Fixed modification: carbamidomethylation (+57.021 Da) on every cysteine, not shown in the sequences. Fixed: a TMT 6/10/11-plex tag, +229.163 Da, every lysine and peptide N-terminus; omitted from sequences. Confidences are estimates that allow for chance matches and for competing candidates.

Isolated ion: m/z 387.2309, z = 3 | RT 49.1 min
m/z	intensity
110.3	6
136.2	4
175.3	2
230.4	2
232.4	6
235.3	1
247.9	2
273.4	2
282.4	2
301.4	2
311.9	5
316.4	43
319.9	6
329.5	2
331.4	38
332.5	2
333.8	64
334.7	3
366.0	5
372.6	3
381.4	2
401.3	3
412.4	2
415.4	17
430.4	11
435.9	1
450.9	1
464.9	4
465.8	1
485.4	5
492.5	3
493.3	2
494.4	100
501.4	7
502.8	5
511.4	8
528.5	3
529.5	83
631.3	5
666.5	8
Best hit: VTVHYVGR 99%
Modifications: only the fixed ones | Formula: C50[13C]4H87N14[15N]O13 | Theoretical neutral mass: 1158.6712 Da | Error: -0.3 ppm | Explained intensity: 86% | Bond coverage: 6 of 7 | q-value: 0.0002 | Protein match: peptidylprolyl isomerase (PAPYR_4128, A0ABQ8USL5) | Protein positions: 576-583 | Measured neutral mass: 1158.671 Da | Order not shown by the fragments: V1-T2
Fragment assignments:
110.3	6	imm. H
136.2	4	imm. Y
175.3	2	y1
230.4	2	?
232.4	6	y2
235.3	1	?
247.9	2	?
273.4	2	?
282.4	2	?
301.4	2	a1
311.9	5	?
316.4	43	y5(2+)
319.9	6	?
329.5	2	?
331.4	38	y3
332.5	2	?
333.8	64	b4(2+)
334.7	3	?
366.0	5	y6(2+)
372.6	3	?
381.4	2	?
401.3	3	?
412.4	2	?
415.4	17	b5(2+)
430.4	11	b2
435.9	1	?
450.9	1	?
464.9	4	b6(2+)
465.8	1	?
485.4	5	?
492.5	3	?
493.3	2	?
494.4	100	y4
501.4	7	?
502.8	5	?
511.4	8	b3-H2O
528.5	3	?
529.5	83	b3
631.3	5	y5
666.5	8	b4

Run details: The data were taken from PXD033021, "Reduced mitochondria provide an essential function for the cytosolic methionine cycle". Derived from Paratrimastix pyriformis. Sample details: material: cells; tmt channels: differential centrifugation subcellular fractions (LOPIT). Digestion of the proteins employed trypsin. Instrument: Orbitrap Fusion (fragmentation by CID). The fragment scans are low resolution (about ±0.5 m/z).